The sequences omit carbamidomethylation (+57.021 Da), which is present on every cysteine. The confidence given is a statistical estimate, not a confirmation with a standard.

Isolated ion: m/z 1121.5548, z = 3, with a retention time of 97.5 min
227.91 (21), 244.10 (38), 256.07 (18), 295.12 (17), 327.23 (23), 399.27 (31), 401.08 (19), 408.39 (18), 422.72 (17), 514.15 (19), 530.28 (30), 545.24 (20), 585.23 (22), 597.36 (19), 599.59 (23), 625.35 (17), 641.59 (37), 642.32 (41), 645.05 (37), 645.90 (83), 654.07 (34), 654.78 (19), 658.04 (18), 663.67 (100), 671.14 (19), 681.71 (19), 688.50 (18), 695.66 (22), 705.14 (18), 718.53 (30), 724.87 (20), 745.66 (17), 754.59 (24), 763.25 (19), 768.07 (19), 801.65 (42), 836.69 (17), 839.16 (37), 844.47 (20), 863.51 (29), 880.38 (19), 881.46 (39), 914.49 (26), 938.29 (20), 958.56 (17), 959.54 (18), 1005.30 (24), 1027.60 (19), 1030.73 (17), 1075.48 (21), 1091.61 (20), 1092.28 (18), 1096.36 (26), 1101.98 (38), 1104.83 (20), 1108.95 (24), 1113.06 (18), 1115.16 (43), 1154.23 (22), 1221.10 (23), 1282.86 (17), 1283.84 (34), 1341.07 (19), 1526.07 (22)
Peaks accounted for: none made
Assignment: not identified
Measured neutral mass: 3361.643 Da

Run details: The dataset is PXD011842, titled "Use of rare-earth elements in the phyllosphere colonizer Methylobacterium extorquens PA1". This sample is of Methylorubrum extorquens PA1 origin. The sample: strain: PA1; material: bacterial cells. The digestion used trypsin. The mass spectrometer used was Orbitrap Fusion, with HCD as the fragmentation method. MS2 resolution: low (0.5 m/z tolerance).